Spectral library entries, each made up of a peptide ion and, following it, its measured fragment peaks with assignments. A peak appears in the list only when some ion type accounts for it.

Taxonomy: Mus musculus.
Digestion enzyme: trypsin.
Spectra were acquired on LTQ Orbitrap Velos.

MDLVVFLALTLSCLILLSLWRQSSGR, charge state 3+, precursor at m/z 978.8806
104.0527 112 [imm(M)]
112.0870 51 [imm(R-NH3)]
120.0806 232 [imm(F)]
157.1334 54 [internal LA-CO]
159.0918 52 [imm(W)]
171.1489 57 [internal VV-CO]
175.1189 181 [y1]
185.1284 102 [internal LA]
185.1645 147 [internal LV-CO]
187.1437 85 [internal LT-CO]
199.1442 93 [internal VV]
201.1228 91 [internal LS]
213.1596 141 [internal LV]
215.1387 100 [internal LT]
219.0791 117 [a2]
219.1488 81 [internal VF-CO]
229.1181 135 [internal DL]
233.1648 115 [internal FL-CO]
247.0745 999 [b2]
247.1438 181 [internal VF]
261.1596 201 [internal FL]
268.1652 78 [internal ALT-H2O]
286.1755 70 [internal ALT]
304.1308 66 [internal LSC]
328.1865 241 [internal DLV]
332.1942 176 [internal FLA]
346.2110 51 [internal VVF]
360.1584 914 [b3]
360.2268 133 [internal VFL]
399.2585 49 [internal LALT]
406.2041 64 [y4]
417.2159 61 [internal LSCL]
427.2535 99 [internal DLVV]
431.2301 174 [a4]
459.2239 228 [b4]
534.2618 87 [y5]
859.4164 49 [y7-NH3]
859.9703 130 [y15++]
916.5098 109 [y16++]
967.0357 222 [y17++]
972.4963 54 [y8-NH3]
1023.5794 249 [y18++]
1059.0972 438 [y19++]
1115.6392 251 [y20++]
1172.6190 138 [y10-NH3]
1180.6702 61 [y21-NH3++]
1189.1732 422 [y21++]
1238.7067 314 [y22++]
1398.7946 61 [y12-NH3]
1701.8958 59 [y15-NH3]
Match probability: 99%

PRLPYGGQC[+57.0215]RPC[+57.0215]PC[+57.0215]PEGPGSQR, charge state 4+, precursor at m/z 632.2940
112.0869 55 [imm(R-NH3)]
127.0866 260 [internal GP-CO]
133.0429 75 [imm(C(cam))]
155.0815 138 [internal GP]
175.1189 242 [y1]
199.1080 209 [internal PE-CO]
227.1028 255 [internal PE]
230.0961 217 [internal PC[+57.0215]-CO]
232.6522 72 [b4++]
237.1349 116 [b2-NH3]
254.1613 253 [b2]
258.0911 178 [internal PC[+57.0215]]
272.6454 246 [y5++]
284.1241 106 [internal PEG]
286.1523 58 [y2-NH3]
339.2491 49 [a3]
342.6936 52 [b6++]
350.2162 67 [b3-NH3]
367.2454 203 [b3]
390.2110 76 [y3]
414.2040 117 [y8++]
435.2344 65 [b8++]
447.2311 324 [y4]
527.2573 61 [y5-NH3]
544.2840 522 [y5]
584.2816 103 [y6-NH3]
593.3019 203 [b10++]
601.3057 999 [y6]
627.3611 131 [b5]
641.8262 70 [b11++]
684.3823 122 [b6]
712.3351 108 [y7-H2O]
721.8417 386 [b12++]
730.3494 233 [y7]
741.4025 126 [b7]
809.3840 58 [y8-H2O]
827.4006 806 [y8]
850.3820 144 [b14++]
Match probability: 99%

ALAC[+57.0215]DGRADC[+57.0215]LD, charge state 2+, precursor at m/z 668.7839
133.0430 159 [imm(C(cam))]
157.1335 999 [a2]
185.1284 582 [b2]
204.0799 39 [internal AC[+57.0215]-CO]
232.0750 67 [internal AC[+57.0215]]
246.1268 63 [internal C[+57.0215]L-CO]
256.1653 65 [b3]
274.1212 21 [internal C[+57.0215]L]
276.0645 61 [internal C[+57.0215]D]
347.1018 55 [internal AC[+57.0215]D]
400.1940 76 [internal DGRA]
489.1883 18 [internal C[+57.0215]DGR]
744.3522 19 [b7]
788.3295 23 [y7-H2O]
806.3455 230 [y7]
921.3717 151 [y8]
930.4086 121 [b9]
1062.4420 40 [a10]
1064.3756 19 [y9-NH3]
1081.4028 157 [y9]
1090.4391 34 [b10]
1135.4216 17 [y10-NH3]
1152.4388 241 [y10]
Match probability: 99%